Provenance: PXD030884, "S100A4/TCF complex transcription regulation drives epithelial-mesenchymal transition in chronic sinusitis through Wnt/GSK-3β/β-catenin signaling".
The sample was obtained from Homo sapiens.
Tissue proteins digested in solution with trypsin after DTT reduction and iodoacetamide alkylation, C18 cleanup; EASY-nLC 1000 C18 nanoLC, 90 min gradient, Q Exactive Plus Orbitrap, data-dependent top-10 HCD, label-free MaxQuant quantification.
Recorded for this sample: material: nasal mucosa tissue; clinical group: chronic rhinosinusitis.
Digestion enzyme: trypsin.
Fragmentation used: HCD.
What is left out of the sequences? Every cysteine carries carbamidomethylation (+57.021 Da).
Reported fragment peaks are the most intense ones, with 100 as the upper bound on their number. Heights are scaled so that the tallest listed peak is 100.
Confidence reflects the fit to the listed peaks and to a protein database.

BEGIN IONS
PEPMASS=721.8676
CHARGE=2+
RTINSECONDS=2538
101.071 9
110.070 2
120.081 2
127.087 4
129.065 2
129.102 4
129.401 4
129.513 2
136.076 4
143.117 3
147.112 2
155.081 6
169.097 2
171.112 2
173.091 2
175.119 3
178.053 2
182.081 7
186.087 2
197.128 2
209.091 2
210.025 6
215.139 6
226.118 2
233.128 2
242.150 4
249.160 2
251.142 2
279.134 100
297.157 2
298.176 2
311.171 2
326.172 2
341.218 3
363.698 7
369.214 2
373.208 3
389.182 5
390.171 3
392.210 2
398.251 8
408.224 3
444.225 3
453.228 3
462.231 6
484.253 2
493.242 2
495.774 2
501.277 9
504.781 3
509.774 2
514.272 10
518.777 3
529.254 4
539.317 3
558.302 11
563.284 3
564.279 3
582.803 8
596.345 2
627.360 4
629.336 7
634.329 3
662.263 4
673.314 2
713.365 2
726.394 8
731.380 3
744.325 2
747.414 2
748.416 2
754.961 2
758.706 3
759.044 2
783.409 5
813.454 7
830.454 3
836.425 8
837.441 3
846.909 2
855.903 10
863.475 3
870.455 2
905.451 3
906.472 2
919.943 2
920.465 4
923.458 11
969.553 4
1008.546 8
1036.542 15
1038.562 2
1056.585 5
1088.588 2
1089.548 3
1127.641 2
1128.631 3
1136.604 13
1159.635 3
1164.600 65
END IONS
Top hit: IQRPPEDSIQPY (0.99)
Mods: none
Elemental formula: C64H99N17O21
Theoretical neutral mass: 1441.7201 Da
Precursor error: +0.3 ppm
Bonds covered: 7 of 11
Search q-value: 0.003
Species: Homo sapiens
Termini: one end was not made by the enzyme
Fragment matches:
| m/z | ion |
|---|---|
| 279.134 | y2 |
| 1164.600 | b10 |
| 1036.542 | b9 |
| 1136.604 | a10 |
| 923.458 | b8 |
| 101.071 | Q immonium |
| 1008.546 | a9 |
| 836.425 | b7 |
| 582.803 | b10^2 |
| 398.251 | b3 |
| 182.081 | y1 |
| 462.231 | b8^2 |
| 389.182 | y3-18 |
| 136.076 | Y immonium |
| 242.150 | b2 |
| 905.451 | b8-18 |
| 518.777 | b9^2 |
| 453.228 | b8-18^2 |
| 509.774 | b9-18^2 |
| 226.118 | int QP |